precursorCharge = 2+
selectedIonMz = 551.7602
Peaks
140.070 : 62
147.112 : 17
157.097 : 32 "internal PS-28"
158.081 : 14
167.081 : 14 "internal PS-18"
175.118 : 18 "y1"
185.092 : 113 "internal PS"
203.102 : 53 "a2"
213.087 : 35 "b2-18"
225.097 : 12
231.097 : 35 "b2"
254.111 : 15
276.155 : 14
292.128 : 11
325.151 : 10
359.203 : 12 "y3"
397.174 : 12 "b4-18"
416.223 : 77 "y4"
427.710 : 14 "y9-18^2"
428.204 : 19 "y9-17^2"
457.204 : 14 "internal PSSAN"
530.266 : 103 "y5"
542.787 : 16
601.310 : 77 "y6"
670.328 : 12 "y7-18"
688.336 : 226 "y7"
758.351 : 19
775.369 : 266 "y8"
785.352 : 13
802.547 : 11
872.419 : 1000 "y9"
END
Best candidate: ETPSSANGPSR (confidence 0.99)
Mods: none
Elemental formula: C43H71N15O19
Calculated mass: 1101.5051 Da
Mass error: +0.7 ppm
Matched intensity: 91%
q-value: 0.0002
From protein: BAG family molecular chaperone regulator 3 (BAG3, O95817)
Protein positions: 61-71
Protein's organism: Homo sapiens
Neutral mass: 1101.506 Da

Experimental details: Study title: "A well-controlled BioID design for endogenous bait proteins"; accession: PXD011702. The biological material was derived from Homo sapiens. Recorded for this sample: strain: HCT116; material: cells; treatment: doxorubicin and biotin; dose: doxorubicin 1 µM; biotin 50 µM; time: 24 h; medium: McCoy's 5A with dialyzed FBS; extract: streptavidin enrichment of biotinylated proteins. Proteins were digested with trypsin. The instrument in this experiment was Q Exactive. Peaks come from MaxQuant's processed lists, in which most multiply charged fragments are given as 1+.